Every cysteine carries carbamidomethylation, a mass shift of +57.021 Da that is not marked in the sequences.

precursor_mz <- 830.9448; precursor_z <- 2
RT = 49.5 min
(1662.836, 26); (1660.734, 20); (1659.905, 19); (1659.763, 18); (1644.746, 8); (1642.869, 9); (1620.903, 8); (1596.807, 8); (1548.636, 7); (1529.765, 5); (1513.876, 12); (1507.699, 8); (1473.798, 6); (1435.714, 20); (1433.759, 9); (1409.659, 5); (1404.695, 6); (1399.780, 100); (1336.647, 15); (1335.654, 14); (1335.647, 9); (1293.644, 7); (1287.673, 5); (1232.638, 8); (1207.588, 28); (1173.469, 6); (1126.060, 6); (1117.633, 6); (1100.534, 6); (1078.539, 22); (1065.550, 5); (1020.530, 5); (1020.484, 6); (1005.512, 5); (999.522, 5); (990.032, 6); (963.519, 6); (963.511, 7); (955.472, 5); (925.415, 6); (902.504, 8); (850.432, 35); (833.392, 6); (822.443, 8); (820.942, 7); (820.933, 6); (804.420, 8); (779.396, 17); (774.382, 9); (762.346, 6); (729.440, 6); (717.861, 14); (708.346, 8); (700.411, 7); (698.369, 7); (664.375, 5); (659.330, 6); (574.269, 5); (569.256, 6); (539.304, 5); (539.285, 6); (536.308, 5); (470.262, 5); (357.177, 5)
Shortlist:
#1 LLVQEDIADQFIEK	0.99
Formula: C75H121N17O25 | Theoretical neutral mass: 1659.8720 Da | Precursor mass error: +1.9 ppm | Bonds covered: 8 of 13 | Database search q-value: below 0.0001 | Order not fixed by the main ion series: D9-Q10, F11-K14
Peak annotations: y7 at 850.432; y10 at 1207.588; y9 at 1078.539; y6 at 779.396; y12 2+ at 717.861; y11 at 1335.647; b6 at 698.369; y8 at 963.511; internal VQE at 357.177; internal LVQE at 470.262; y4 at 536.308

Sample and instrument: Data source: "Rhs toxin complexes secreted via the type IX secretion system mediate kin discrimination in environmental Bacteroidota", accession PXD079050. Sample: Chryseobacterium nematophagum. Recorded for this sample: material: culture supernatant (secreted proteins); time: overnight culture; extract: TCA precipitation. The peptides result from digestion with trypsin. Instrument for these spectra: timsTOF HT.